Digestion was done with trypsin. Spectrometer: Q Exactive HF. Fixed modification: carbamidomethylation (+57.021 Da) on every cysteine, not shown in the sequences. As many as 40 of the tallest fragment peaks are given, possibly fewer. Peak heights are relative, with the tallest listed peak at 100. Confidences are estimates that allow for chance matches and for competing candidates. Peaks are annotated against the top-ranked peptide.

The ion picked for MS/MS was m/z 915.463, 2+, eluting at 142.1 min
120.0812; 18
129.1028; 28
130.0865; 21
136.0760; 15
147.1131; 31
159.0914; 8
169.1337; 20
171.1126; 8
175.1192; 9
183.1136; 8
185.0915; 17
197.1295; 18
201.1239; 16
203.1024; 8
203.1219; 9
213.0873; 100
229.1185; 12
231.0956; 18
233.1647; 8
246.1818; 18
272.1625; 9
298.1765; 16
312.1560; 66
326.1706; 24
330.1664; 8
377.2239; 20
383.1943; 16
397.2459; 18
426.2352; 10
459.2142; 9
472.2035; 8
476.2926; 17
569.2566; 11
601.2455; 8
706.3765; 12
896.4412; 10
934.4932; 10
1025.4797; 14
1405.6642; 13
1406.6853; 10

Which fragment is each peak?
147.1131 y1 +K, 246.1818 y2 +V, 377.2239 y3 +M, 476.2926 y4 +V, 706.3765 y6 +TE, 934.4932 y8 +EV, 197.1295 b2 +VP, 312.1560 b3 +D, 896.4412 b9, 1025.4797 b10 +E, 129.1028 y1-H2O, 130.0865 y1-NH3, 169.1337 a2, 326.1706 int(PDI), 330.1664 int(EVT), 383.1943 int(PDIG), 569.2566 int(PDIGAD)

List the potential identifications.
VPDIGADEVEVTEVMVK
Estimated confidence: very strong

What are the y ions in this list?
y1, y2, y3, y4, y6 and y8.